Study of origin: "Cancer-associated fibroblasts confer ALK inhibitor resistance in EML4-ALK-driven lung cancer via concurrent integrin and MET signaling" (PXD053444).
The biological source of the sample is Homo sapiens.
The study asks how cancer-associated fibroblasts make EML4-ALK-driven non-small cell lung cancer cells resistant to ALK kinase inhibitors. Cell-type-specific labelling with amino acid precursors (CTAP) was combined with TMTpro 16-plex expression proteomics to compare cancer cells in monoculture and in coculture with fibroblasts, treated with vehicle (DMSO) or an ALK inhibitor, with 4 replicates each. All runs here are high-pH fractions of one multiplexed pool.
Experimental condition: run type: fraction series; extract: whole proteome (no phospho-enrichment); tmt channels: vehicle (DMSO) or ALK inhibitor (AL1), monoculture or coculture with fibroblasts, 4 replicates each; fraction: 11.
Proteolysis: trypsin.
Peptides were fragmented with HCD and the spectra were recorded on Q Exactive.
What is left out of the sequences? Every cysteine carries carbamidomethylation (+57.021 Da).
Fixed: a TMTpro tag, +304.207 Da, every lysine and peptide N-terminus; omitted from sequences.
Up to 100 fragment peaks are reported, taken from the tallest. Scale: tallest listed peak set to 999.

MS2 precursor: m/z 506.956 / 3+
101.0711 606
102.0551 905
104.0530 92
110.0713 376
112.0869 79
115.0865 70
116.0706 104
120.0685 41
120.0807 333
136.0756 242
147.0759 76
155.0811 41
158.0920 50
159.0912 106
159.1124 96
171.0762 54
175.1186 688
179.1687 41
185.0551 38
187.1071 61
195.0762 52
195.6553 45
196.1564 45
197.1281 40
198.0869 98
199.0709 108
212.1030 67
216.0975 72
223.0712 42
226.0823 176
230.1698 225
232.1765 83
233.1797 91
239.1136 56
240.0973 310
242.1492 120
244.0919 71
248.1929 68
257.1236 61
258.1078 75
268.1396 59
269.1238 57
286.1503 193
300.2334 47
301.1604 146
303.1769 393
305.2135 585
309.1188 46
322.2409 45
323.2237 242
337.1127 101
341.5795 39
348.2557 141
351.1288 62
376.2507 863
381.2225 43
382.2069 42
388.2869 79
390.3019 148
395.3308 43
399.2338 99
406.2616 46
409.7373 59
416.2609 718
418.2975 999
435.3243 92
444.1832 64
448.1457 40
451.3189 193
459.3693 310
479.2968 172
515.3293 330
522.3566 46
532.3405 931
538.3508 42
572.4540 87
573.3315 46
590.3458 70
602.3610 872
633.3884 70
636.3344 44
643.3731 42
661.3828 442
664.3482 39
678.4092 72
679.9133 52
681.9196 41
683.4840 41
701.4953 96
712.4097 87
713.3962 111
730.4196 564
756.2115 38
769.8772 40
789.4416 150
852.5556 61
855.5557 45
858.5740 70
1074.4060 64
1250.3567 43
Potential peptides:
* LNEQQSVLQR - 99%
Molecular formula: C58[13C]7H112N18[15N]2O21
Matched intensity: 61%
Bond coverage: 9 of 9
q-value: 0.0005
Measured neutral mass: 1517.846 Da
Stretches of unproven order: none
Fragment assignments:
ion	m/z
Q immonium	101.0711
E immonium	102.0551
R-NH3 immonium	112.0869
y1-NH3	158.0920
internal-SV-CO	159.1124
y1	175.1186
internal-SV	187.1071
internal-QS-H2O	198.0869
internal-QS	216.0975
internal-NE-H2O	226.0823
internal-EQ-H2O	240.0973
internal-LQ	242.1492
internal-NE	244.0919
internal-QQ	257.1236
internal-EQ	258.1078
y2-NH3	286.1503
y2	303.1769
cleaved tag	305.2135
a1	390.3019
y3-NH3	399.2338
y3	416.2609
b1	418.2975
y4	515.3293
b2	532.3405
y5	602.3610
a3	633.3884
b3-H2O	643.3731
b3	661.3828
y6-H2O	712.4097
y6-NH3	713.3962
y6	730.4196
b4	789.4416